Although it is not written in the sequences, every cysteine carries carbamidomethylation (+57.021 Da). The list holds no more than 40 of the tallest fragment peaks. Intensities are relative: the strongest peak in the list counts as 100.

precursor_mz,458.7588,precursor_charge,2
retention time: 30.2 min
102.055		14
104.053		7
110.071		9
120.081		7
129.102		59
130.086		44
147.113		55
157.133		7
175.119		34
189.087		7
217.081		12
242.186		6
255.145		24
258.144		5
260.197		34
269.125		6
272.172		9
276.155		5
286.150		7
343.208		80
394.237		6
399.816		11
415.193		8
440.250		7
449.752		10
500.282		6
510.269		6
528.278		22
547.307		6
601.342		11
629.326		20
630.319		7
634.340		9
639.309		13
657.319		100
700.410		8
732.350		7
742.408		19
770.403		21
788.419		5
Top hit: ERELEIK (prob. 0.80) / ERELELK (prob. 0.20)
Observed mass: 915.503 Da
Ion assignments for the leading candidate: 147.113 -> y1, 260.197 -> y2, 394.237 -> y6++, 286.150 -> b2, 415.193 -> b3, 528.278 -> b4, 657.319 -> b5, 770.403 -> b6, 129.102 -> y1-H2O, 130.086 -> y1-NH3, 242.186 -> y2-H2O, 269.125 -> b2-NH3, 510.269 -> b4-H2O, 639.309 -> b5-H2O, 102.055 -> a1, 500.282 -> a4, 629.326 -> a5, 742.408 -> a6, 449.752 -> parent-H2O++

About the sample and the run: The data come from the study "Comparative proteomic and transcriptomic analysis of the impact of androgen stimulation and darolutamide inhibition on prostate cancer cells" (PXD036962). The material is from Homo sapiens. Conditions of this sample: strain: VCaP; material: prostate cancer cell line. The protease used was trypsin. These are HCD spectra acquired on Q Exactive Plus.